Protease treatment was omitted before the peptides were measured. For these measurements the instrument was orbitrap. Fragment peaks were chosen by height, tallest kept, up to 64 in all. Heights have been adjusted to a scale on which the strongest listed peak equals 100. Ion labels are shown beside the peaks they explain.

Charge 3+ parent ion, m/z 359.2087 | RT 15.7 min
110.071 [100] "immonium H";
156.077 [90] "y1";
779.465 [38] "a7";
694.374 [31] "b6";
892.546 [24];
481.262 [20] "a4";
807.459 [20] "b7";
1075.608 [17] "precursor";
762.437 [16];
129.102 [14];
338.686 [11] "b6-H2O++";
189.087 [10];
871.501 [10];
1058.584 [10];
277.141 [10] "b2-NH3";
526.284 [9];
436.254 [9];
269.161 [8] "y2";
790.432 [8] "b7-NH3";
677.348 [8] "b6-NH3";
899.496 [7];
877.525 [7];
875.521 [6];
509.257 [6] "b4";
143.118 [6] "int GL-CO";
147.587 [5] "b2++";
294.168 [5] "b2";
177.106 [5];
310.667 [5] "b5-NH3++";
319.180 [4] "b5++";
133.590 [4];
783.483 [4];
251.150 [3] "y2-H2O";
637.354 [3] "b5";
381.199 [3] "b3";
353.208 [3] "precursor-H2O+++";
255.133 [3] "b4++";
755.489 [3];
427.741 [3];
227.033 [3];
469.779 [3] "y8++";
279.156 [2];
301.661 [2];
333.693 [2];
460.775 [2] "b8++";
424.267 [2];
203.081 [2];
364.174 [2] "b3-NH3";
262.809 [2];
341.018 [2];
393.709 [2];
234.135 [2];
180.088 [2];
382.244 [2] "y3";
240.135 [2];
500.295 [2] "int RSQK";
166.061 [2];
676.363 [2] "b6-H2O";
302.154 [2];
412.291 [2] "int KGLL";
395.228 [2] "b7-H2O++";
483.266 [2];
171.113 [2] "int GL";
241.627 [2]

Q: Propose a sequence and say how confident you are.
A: HRSQKGLLH
How sure: very strong

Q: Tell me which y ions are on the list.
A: y1, y2, y3 and y8.